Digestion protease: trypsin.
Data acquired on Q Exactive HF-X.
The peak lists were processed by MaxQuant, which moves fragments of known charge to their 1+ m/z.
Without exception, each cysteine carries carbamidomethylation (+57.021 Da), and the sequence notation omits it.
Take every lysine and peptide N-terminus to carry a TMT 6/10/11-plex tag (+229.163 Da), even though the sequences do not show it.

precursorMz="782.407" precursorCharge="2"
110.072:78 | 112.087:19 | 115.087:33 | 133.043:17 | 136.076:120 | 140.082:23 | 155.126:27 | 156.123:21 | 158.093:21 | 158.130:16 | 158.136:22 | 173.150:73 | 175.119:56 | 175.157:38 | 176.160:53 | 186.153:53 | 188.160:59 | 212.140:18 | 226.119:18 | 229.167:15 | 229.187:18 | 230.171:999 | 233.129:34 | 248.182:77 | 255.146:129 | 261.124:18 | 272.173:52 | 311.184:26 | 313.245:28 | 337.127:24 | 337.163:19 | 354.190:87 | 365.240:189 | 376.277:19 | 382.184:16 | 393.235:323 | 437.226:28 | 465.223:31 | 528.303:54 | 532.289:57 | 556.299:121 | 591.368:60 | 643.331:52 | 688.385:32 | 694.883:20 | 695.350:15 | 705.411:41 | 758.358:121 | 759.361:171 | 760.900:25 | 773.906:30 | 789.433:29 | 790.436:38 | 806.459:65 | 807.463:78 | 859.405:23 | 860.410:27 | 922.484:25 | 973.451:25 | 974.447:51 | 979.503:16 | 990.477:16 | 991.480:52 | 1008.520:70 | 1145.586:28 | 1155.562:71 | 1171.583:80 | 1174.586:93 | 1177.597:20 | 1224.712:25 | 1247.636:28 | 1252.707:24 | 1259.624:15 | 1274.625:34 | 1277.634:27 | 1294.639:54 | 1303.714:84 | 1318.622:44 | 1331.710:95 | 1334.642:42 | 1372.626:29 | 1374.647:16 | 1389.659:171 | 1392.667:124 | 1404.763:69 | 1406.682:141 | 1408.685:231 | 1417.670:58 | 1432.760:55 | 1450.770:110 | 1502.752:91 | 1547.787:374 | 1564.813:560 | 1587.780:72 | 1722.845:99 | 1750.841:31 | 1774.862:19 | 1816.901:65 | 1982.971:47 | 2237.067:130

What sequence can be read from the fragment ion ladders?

Converting the precursor at m/z 782.407 (2+) to neutral mass gives 1562.799 Da.

y ions read from the C-terminal end; the starting point is water plus a proton (19.018):
y ion 591.368: +572.350 = unidentified residues
y ion 705.411: +114.043 = N
y ion 806.459: +101.048 = T
y ion 1008.520: +202.061 = a gap that fits A + M, or D + S (order open)
y ion 1171.583: +163.063 = Y
What is left from the last y ion to MH+: 392.22 = Y with the terminal +229.16

b series (read from the N-terminus; start 1.007, a proton):
b1 393.235: +392.228 = Y with the terminal +229.16
b2 556.299: +163.064 = Y
b3 643.331: +87.032 = S
b4 758.358: +115.027 = D
b5 859.405: +101.047 = T
b6 973.451: +114.046 = N
Subtracting water and the last b ion from MH+: 572.35 = unidentified residues

Combined: YYSDTN<gap 572.350>. These steps give only the mass of each gap.

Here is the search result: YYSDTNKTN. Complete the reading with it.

K[TMT6plex]TN weighs 572.349, for the gap of 572.350.
Calculated mass 1562.798 Da; observed 1562.799 Da.

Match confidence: 0.99
Peak identities: 136.076 immonium Y; 230.171 tag ion; 365.240 a1+; 393.235 b1+; 528.303 a2+; 556.299 b2+; 591.368 y3+; 643.331 b3+; 688.385 y4-NH3+; 705.411 y4+; 758.358 b4+; 789.433 y5-NH3+; 806.459 y5+; 859.405 b5+; 973.451 b6+; 1008.520 y7+; 1171.583 y8+